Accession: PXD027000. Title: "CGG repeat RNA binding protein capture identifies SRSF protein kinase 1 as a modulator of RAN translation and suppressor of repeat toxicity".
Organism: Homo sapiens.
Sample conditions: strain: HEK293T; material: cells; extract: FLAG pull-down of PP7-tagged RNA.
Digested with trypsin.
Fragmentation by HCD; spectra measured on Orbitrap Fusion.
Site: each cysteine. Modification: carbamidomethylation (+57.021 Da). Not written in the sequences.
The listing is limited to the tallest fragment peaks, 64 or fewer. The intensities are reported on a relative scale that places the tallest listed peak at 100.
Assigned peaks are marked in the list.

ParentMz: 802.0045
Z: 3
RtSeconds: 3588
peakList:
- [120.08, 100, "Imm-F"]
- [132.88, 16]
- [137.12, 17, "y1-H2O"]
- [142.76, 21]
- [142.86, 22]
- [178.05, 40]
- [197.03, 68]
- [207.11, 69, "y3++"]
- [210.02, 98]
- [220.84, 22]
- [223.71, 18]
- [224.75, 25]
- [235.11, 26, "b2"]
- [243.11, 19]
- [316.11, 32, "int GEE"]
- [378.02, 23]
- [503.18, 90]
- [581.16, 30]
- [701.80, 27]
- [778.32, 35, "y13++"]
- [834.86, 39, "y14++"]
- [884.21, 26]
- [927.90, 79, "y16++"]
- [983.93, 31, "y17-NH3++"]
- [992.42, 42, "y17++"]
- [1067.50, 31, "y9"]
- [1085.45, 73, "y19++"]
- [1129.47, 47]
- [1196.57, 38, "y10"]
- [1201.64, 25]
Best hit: FSGEEGEIEDDESGTENR(+10.01)EEK(+8.01)
Probability: 90%
Alternative assignments: none
Modified residues: a heavy SILAC label on R18 and a heavy SILAC label on K21
Calculated monoisotopic mass: 2402.9953 Da
Bonds covered: 8 of 20
From protein: Thyroid hormone receptor-associated protein 3 (THRAP3, Q9Y2W1)
Residues: 927-947